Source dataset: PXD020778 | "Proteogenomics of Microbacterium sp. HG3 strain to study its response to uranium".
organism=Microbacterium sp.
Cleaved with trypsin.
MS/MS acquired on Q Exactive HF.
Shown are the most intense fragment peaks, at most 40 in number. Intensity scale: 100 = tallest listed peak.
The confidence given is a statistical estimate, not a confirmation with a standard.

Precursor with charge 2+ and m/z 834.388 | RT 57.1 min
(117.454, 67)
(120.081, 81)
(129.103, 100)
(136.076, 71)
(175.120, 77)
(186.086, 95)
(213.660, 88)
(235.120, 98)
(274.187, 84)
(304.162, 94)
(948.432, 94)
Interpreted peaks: 175.12 [y1 +R], 304.16 [y2 +E], 948.43 [y8], 235.12 [b2 +HP]
Best hit: HPDLAWVVESDDER, probability 0.90
PTMs: none; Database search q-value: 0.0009; Residues the ladder does not order: H1-P2, D3-W6, V7-D12